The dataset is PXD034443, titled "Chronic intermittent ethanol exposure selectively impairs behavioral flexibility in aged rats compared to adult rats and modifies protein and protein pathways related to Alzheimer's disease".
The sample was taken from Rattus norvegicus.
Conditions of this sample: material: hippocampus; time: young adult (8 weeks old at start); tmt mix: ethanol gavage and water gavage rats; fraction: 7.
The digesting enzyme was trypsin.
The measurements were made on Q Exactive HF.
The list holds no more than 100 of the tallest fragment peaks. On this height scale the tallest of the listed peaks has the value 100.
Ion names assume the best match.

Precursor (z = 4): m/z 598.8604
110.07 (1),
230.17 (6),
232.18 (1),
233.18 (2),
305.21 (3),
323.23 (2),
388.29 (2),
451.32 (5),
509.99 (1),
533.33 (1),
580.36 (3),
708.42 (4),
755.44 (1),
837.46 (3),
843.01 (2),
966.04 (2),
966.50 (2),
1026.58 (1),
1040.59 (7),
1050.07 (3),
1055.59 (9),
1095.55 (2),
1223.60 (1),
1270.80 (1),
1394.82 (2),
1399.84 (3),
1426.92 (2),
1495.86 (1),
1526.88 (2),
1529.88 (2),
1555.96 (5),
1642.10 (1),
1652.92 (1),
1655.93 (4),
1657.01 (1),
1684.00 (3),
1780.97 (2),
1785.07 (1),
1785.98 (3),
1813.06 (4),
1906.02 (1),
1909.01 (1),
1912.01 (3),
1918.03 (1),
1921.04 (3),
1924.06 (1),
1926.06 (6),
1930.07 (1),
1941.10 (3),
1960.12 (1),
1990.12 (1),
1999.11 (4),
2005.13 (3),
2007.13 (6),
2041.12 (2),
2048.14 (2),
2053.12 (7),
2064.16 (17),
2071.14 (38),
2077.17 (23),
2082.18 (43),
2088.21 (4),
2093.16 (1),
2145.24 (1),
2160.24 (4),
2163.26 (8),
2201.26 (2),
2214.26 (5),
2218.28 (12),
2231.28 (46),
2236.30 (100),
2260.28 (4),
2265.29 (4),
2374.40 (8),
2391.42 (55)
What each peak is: {"y1": 451.32, "y2": 580.36, "y3": 708.42, "y4": 837.46, "y5": 966.50, "y6": 1095.55, "y7": 1223.60, "b4": 1426.92, "b5": 1555.96, "b6++": 843.01, "b7": 1813.06, "a7": 1785.07, "tag ion": 305.21}
Match: (tmtpro)-K(tmtpro)K(tmtpro)QEEEQEK(tmtpro)
Confidence: high
Mods: a TMTpro tag on the N-terminus, a TMTpro tag on K1, a TMTpro tag on K2 and a TMTpro tag on K9
Formula: C80[13C]28H182N18[15N]8O32
Share of listed intensity explained: 7%
Backbone bonds with an ion: 7 of 8
Source protein: RNA polymerase-associated protein RTF1 homolog (Rtf1, A0A8I6AGX2)
Location: 246-254
Neutral mass: 2391.412 Da
Stretches of unproven order: K1-K2